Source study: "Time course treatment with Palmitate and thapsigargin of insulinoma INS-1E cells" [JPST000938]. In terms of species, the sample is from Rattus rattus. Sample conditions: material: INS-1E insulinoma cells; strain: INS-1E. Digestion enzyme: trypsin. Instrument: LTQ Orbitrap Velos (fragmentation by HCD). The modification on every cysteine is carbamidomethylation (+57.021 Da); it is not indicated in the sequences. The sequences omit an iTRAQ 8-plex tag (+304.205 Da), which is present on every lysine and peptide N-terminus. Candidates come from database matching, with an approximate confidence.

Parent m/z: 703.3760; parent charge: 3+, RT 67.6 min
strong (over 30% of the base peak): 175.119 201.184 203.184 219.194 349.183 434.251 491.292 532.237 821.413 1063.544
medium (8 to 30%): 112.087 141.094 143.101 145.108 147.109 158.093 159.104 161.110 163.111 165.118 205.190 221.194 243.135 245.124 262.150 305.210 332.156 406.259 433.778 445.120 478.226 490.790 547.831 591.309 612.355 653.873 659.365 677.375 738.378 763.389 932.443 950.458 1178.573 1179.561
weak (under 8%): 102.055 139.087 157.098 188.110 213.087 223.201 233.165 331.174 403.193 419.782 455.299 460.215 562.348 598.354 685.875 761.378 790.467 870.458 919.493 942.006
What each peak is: Imm-E 102.055 | Imm-R-17 112.087 | y1-17 158.093 | y1 175.119 | y2-17 245.124 | y2 262.150 | cleaved tag 305.210 | y3-18 331.174 | y3-17 332.156 | y3 349.183 | a1 406.259 | b2^2 433.778 | b1 434.251 | y4-18 460.215 | y4 478.226 | b3^2 491.292 | b4^2 547.831 | y5 591.309 | b5^2 612.355 | b6^2 685.875 | y6 738.378 | int. KDIE 790.467 | y7-64 821.413 | y8-64 950.458 | y9-64 1063.544 | y10-64 1178.573 | y10-64 13C 1179.561
ID: EKDIEM(+15.99)FLESSR (confidence 99%)
Chemical formula: C77[13C]14H150N22[15N]2O30S; Theoretical neutral mass: 2107.1081 Da; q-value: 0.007; Measured neutral mass: 2107.106 Da; Residues whose order the peaks leave open: none